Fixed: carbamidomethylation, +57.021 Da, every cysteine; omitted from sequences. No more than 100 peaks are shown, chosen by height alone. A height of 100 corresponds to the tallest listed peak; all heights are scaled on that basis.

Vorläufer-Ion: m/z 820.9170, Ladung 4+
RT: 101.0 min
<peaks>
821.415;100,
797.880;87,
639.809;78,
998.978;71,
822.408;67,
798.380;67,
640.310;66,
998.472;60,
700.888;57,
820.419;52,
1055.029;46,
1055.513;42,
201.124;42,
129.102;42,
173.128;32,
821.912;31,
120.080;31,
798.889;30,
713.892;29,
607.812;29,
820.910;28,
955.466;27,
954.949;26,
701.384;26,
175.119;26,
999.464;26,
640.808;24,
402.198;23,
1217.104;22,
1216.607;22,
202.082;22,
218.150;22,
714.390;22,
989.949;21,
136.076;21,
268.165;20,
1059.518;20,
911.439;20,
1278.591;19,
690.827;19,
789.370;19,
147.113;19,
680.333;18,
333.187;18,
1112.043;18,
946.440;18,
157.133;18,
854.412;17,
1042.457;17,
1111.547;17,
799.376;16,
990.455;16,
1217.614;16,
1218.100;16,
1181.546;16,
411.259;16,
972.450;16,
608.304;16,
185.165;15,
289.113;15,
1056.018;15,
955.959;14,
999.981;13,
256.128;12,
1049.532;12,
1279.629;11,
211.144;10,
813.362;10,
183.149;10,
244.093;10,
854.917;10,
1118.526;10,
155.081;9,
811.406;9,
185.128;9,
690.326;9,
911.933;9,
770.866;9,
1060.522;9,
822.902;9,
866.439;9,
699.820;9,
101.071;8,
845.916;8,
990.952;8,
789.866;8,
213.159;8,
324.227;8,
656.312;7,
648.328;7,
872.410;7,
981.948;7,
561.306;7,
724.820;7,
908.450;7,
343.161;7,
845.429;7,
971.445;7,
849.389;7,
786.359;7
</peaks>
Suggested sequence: LSNSSSSVSPLILSSNLPVNNKTEHNNNDAK
How sure: very high, 99%
Also possible: -
Monoisotopic mass: 3279.6331 Da; Matched intensity: 44%; Bonds covered: 15 of 30; Species: Homo sapiens; Residues whose order the peaks leave open: L1-S2, N3-S4, S5-S9, P18-V19, N20-K22, T23-D29
Peak labels: {"797.880": "y14++", "998.978": "y18++ isotope", "798.380": "y14++ isotope", "998.472": "y18++", "1055.029": "y19++", "201.124": "b2+", "129.102": "y1-H2O+", "173.128": "a2+", "798.889": "y14++ 2nd isotope", "820.910": "p++++", "954.949": "y17++", "402.198": "b4+", "1217.104": "y22++ isotope", "1216.607": "y22++", "218.150": "y2+", "989.949": "y18-NH3++", "1059.518": "b11+", "911.439": "y16++", "690.827": "y12-H2O++", "789.370": "y14-NH3++", "147.113": "y1+", "1112.043": "y20++ isotope", "946.440": "b10+", "854.412": "y15++", "1042.457": "y9+", "1111.547": "y20++", "990.455": "y18-NH3++ isotope", "1217.614": "y22++ 2nd isotope", "411.259": "int(SPLI)", "289.113": "int(SNS)", "854.917": "y15++ isotope", "811.406": "y22+++", "911.933": "y16++ isotope", "1060.522": "b11+ isotope", "699.820": "y12++", "845.916": "y15-NH3++", "990.952": "y18-NH3++ 2nd isotope", "789.866": "y14-NH3++ isotope", "324.227": "int(PLI)", "845.429": "y15-H2O++", "849.389": "b9+"}

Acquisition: Taxonomy: Homo sapiens. Conditions of this sample: strain: primary erythroid progenitor (CFU-E) cells; material: whole cell lysate; clinical group: healthy donor; treatment: unstimulated, growth factor deprived; method: label-free LC-MS/MS, Q Exactive. Cleaved with trypsin. The fragmentation method was HCD.